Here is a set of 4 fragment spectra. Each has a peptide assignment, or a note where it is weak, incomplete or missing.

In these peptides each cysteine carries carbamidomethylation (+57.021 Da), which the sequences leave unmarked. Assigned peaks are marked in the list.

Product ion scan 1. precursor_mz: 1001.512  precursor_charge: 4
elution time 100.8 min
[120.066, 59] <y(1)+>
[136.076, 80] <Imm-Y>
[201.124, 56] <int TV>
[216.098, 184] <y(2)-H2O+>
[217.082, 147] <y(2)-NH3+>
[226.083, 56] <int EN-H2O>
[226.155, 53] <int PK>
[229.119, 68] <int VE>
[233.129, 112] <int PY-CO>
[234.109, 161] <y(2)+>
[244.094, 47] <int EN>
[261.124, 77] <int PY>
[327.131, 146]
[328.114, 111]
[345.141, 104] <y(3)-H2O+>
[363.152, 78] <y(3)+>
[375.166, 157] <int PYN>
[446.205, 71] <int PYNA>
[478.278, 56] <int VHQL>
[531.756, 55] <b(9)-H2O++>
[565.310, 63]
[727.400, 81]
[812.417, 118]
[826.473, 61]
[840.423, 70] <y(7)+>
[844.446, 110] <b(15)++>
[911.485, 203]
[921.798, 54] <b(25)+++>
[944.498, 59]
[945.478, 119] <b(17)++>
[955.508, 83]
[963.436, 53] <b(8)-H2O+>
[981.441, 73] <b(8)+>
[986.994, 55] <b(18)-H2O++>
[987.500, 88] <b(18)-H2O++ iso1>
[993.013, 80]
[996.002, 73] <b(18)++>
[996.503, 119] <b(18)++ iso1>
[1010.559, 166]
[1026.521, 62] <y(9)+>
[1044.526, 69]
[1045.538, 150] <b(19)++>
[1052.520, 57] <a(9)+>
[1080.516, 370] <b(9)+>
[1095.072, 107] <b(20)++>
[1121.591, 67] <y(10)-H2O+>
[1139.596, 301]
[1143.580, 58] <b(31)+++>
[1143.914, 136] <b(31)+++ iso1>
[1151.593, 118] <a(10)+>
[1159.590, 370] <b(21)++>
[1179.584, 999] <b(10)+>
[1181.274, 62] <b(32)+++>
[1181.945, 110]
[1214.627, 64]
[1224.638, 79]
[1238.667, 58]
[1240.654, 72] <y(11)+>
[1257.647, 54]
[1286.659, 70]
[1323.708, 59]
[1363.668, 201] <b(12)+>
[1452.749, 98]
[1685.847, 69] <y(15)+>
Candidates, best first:
* DRIMNTYSVVPSPKVSDTVVEPYNATLSVHQLVENT	very high
Matched intensity: 71%

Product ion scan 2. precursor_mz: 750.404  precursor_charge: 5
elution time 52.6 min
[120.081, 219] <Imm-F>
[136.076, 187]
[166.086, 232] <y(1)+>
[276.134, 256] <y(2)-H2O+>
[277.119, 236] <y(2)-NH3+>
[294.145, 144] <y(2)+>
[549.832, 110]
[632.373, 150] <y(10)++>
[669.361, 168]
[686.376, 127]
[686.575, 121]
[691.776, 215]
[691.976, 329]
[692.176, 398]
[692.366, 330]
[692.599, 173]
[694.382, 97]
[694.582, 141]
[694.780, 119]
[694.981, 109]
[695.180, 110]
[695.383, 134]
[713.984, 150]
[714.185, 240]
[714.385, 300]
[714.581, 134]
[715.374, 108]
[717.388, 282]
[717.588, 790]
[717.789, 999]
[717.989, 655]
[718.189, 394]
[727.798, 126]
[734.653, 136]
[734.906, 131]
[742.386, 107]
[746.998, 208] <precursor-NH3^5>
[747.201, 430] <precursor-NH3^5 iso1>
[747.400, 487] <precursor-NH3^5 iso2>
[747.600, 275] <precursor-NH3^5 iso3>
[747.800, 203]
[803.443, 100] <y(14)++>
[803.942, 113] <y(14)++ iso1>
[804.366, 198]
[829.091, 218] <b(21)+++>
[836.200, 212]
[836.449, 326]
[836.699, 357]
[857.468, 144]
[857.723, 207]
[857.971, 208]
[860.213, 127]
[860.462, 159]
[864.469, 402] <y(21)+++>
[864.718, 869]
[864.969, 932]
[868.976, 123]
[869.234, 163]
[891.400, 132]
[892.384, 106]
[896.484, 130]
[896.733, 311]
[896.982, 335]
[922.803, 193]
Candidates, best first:
* DCKVRSQVALKRCKHFELGGDKKRKGQMIQF	low

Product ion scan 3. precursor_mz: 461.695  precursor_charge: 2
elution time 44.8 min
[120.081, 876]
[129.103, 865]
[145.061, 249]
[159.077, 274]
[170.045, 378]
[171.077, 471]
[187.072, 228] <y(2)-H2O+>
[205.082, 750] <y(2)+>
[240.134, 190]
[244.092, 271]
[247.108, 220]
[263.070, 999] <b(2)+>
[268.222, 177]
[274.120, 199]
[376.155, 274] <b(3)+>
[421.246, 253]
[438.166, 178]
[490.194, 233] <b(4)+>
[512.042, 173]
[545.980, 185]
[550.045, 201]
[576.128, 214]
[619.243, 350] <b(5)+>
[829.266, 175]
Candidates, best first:
* DM[Oxidation]INEVDA	high
Matched intensity: 34%

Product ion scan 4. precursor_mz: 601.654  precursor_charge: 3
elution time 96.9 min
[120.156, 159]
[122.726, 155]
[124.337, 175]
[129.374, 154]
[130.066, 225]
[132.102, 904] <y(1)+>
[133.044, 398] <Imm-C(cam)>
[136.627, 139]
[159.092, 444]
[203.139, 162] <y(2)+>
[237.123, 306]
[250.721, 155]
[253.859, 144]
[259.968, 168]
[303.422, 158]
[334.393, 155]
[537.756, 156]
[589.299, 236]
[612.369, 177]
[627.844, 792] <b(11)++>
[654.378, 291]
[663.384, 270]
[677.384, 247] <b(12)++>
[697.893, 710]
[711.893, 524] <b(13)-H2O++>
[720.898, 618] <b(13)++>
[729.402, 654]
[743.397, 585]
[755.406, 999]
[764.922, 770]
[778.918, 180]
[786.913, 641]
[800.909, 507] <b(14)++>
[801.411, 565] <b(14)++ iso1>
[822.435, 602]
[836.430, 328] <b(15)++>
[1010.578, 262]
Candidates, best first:
* DPEVLRRLTSSVSCAL	high
Matched intensity: 36%

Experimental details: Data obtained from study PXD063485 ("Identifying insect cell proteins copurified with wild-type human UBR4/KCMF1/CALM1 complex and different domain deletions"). The biological source of the sample is Trichoplusia ni. Sample conditions: strain: High Five cells; material: purified recombinant human UBR4/KCMF1/CALM1 complex with copurified insect proteins; extract: HisTrap affinity and size-exclusion purification. The protease here was Asp-N. MS instrument: Orbitrap Exploris 480 | fragmentation: HCD.